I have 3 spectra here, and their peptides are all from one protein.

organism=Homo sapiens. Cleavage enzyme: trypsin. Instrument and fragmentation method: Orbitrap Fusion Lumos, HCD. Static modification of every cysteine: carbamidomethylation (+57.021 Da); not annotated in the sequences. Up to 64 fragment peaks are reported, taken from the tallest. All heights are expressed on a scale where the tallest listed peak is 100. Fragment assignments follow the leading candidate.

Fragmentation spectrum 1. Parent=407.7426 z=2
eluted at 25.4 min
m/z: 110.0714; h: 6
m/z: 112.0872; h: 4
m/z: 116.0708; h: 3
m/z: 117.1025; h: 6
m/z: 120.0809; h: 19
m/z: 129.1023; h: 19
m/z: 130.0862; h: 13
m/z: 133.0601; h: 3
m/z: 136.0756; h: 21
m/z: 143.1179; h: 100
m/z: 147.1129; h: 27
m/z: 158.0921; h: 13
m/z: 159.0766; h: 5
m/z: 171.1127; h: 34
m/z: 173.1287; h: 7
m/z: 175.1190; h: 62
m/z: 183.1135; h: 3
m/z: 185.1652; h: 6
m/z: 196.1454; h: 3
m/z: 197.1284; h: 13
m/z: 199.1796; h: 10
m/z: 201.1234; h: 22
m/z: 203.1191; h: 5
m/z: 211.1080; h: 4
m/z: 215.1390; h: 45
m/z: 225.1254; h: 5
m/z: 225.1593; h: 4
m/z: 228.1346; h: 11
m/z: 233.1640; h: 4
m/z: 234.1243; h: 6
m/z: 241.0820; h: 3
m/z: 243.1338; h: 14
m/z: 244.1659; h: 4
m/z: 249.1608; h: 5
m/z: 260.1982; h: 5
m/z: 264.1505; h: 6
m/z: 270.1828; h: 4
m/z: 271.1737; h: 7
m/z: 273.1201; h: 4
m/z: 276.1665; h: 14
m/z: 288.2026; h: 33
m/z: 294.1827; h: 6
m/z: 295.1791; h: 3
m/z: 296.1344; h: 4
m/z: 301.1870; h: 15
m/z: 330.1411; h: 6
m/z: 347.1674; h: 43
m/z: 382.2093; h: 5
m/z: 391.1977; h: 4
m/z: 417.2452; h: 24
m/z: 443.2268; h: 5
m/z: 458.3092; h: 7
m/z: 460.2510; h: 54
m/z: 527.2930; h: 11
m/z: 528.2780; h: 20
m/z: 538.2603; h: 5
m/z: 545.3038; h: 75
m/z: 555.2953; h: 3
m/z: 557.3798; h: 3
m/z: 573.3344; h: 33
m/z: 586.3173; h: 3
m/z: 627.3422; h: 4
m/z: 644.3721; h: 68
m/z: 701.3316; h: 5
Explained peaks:
* 175.1190 = y1 +R
* 288.2026 = y2 +L
* 417.2452 = y3 +E
* 545.3038 = y4 +Q
* 644.3721 = y5 +V
* 171.1127 = b2 +GL
* 270.1828 = b3 +V
* 158.0921 = y1-NH3
* 271.1737 = y2-NH3
* 527.2930 = y4-H2O
* 528.2780 = y4-NH3
* 264.1505 = y4-H2O 2+
* 627.3422 = y5-NH3
* 143.1179 = a2
* 215.1390 = int(EL-CO)
* 225.1254 = int(EL-H2O)
* 228.1346 = int(VQ)
* 243.1338 = int(EL)
* 112.0872 = imm. R-NH3
Possible peptides:
  GLVQELR | 0.95

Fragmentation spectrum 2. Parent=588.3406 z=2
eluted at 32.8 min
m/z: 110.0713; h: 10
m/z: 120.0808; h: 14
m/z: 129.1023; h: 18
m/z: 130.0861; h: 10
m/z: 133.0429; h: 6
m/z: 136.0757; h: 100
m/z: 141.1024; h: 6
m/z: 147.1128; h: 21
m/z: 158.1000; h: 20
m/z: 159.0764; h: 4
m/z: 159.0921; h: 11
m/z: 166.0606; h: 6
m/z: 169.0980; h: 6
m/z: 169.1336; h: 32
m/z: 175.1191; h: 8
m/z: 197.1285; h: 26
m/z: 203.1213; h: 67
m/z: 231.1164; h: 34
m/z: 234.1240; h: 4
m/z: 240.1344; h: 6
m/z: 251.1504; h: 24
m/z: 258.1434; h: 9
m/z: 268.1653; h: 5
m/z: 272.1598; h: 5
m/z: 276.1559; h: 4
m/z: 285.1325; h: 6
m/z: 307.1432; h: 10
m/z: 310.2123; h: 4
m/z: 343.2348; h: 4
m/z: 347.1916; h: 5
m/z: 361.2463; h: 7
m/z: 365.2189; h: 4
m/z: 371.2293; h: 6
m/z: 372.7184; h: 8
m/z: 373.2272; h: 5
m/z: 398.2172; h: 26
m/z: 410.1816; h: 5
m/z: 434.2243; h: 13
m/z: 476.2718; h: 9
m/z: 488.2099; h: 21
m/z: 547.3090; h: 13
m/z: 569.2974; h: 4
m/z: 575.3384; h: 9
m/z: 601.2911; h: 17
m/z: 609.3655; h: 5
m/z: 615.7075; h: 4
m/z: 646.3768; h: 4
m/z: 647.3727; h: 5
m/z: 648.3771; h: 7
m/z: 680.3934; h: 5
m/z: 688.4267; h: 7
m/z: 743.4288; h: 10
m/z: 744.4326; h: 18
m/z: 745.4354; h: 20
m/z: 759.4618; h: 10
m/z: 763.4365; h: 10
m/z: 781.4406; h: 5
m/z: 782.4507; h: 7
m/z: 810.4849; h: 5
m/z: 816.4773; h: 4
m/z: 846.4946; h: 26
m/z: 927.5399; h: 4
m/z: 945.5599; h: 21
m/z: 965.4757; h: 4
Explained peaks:
* 147.1128 = y1 +K
* 361.2463 = y3 +TL
* 476.2718 = y4 +D
* 575.3384 = y5 +V
* 688.4267 = y6 +I
* 759.4618 = y7 +A
* 846.4946 = y8 +S
* 945.5599 = y9 +V
* 231.1164 = b2 +MV
* 129.1023 = y1-H2O
* 130.0861 = y1-NH3
* 343.2348 = y3-H2O
* 371.2293 = y7-H2O 2+
* 203.1213 = a2
* 240.1344 = int(VSA-H2O)
* 258.1434 = int(VSA)
* 272.1598 = int(SAI)
Possible peptides:
  MVVSAIVDTLK | 0.99

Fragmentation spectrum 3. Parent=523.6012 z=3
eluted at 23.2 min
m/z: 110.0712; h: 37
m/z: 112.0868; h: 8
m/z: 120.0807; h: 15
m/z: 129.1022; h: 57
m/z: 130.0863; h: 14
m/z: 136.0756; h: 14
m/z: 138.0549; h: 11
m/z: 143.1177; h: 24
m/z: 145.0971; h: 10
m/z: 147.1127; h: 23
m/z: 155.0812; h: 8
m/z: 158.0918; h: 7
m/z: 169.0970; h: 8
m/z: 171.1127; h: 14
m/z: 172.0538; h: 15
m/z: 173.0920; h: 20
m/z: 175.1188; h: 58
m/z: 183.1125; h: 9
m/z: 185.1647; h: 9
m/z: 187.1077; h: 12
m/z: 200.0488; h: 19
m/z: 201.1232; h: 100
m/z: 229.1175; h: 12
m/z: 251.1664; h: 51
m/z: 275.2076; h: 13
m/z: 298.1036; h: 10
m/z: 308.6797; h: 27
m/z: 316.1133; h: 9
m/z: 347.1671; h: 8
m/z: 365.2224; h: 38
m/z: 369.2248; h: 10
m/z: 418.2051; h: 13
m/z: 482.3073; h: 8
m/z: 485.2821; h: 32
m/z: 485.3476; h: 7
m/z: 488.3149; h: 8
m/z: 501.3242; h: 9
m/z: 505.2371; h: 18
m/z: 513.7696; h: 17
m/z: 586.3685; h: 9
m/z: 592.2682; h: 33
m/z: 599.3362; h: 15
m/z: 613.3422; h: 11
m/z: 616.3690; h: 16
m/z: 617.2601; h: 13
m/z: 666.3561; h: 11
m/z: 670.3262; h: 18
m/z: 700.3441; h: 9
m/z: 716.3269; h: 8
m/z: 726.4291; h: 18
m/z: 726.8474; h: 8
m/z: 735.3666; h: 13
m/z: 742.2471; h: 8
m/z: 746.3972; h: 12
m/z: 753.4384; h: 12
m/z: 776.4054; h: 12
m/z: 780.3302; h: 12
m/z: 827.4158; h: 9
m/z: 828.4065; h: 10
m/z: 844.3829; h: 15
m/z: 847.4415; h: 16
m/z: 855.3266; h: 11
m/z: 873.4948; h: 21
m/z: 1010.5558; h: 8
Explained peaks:
* 175.1188 = y1 +R
* 485.2821 = y4 +PNV
* 613.3422 = y5 +Q
* 726.4291 = y6 +L
* 873.4948 = y7 +F
* 1010.5558 = y8 +H
* 735.3666 = y13 2+
* 158.0918 = y1-NH3
* 726.8474 = y13-NH3 2+
* 129.1022 = a2
* 110.0712 = imm. H
* 112.0868 = imm. R-NH3
* 120.0807 = imm. F
Possible peptides:
  VGNNSSHFLQPNVR | 0.99

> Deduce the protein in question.
Sorting nexin-19 (SNX19, Q92543).

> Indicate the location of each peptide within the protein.
GLVQELR (137-143), VGNNSSHFLQPNVR (349-362), MVVSAIVDTLK (679-689).

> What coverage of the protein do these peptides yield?
They cover 32 of 992 residues (3%).